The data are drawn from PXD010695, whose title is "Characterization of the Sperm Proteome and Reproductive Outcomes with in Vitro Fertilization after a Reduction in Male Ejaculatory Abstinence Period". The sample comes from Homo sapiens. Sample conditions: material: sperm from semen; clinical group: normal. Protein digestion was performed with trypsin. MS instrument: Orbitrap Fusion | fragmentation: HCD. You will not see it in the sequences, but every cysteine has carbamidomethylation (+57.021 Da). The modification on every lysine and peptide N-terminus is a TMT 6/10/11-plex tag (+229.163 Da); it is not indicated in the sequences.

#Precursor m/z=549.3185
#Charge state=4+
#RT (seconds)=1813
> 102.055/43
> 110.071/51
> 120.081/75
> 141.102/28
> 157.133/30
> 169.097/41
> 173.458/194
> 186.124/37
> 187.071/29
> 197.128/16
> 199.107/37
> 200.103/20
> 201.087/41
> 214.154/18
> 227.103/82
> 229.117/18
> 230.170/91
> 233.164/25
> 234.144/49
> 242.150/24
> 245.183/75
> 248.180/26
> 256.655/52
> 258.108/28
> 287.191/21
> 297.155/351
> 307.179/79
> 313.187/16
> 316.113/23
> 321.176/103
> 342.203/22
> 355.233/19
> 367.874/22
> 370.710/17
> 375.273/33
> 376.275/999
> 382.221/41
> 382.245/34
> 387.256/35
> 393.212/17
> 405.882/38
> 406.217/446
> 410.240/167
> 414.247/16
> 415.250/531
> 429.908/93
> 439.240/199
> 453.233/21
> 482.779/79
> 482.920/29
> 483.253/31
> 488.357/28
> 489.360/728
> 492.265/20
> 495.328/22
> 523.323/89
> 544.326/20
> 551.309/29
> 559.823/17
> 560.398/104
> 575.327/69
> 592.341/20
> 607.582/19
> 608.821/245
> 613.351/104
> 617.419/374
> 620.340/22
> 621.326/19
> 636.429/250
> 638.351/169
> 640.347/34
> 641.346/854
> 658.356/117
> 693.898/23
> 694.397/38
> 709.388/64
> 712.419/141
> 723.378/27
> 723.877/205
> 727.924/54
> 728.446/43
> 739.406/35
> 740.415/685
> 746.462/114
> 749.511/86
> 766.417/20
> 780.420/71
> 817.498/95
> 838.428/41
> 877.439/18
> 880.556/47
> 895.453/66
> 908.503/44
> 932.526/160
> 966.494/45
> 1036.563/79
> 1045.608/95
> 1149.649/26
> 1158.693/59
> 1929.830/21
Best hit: GQPEVPAQLLDAEGAIK
Match probability: 0.99
Other candidates: none found
Elemental formula: C92[13C]8H166N22[15N]2O30; Calculated mass: 2193.2411 Da; Precursor error: +1.7 ppm; Explained intensity: 66%; Bonds covered: 14 of 16; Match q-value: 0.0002; Protein's organism: Homo sapiens; Order not shown by the fragments: P3-E4, P6-A7
Interpreted peaks:
102.06 → Imm-E
141.10 → PA-CO internal
169.10 → PA internal
187.07 → DA internal
197.13 → VP internal
199.11 → PE-CO internal
200.10 → AQ internal
201.09 → AE internal
214.15 → QL-CO internal
227.10 → PE internal
229.12 → EV internal
230.17 → cleaved tag
242.15 → QL internal
245.18 → y2^2+
258.11 → AEG internal
287.19 → b1
297.16 → PAQ internal
313.19 → AQL internal
316.11 → DAE internal
342.20 → LLD internal
355.23 → QLL internal
376.28 → y1
387.26 → a2
410.24 → PAQL internal
415.25 → b2
489.36 → y2
523.32 → PAQLL internal
560.40 → y3
613.35 → a4
617.42 → y4
638.35 → PAQLLD internal
641.35 → b4
712.42 → a5
727.92 → y12^2+
728.45 → y5-H2O
740.42 → b5
746.46 → y5
817.50 → y6
908.50 → b7
932.53 → y7
1036.56 → b8
1045.61 → y8
1149.65 → b9
1158.69 → y9